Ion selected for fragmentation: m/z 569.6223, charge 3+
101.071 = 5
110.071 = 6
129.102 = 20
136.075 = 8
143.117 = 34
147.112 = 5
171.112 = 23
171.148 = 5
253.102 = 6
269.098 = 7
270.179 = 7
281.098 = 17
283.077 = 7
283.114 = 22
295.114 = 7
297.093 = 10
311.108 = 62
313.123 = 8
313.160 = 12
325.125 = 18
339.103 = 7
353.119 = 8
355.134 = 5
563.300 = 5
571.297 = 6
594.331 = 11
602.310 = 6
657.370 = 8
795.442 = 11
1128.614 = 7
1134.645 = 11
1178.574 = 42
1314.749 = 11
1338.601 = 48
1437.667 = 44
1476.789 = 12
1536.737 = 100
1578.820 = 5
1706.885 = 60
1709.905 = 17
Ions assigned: 594.331 is y(4); 1178.574 is y(9); 1338.601 is y(10) +C[Carbamidomethyl]; 1437.667 is y(11) +V; 1536.737 is y(12) +V; 171.112 is b(2) +AV; 270.179 is b(3) +V; 143.117 is a(2); 101.071 is imm Q; 136.075 is imm Y
Call: AVVVC[Carbamidomethyl]PKDEDYKQR (probable)
Modified residues: carbamidomethylation on C5
Molecular formula: C73H119N21O24S
Share of listed intensity explained: 45%
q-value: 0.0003
Observed mass: 1705.845 Da

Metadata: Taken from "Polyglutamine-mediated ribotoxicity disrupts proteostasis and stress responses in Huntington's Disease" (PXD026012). Species in the dataset: Homo sapiens and Mus musculus. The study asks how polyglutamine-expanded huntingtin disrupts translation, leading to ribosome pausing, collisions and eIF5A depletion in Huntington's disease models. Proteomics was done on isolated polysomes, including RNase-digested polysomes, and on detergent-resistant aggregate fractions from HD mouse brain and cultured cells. Experimental condition: method: HCD, Orbitrap MS/MS peak list (MaxQuant). The enzyme used for digestion was trypsin. Note that fragments of known charge are reported as if singly charged.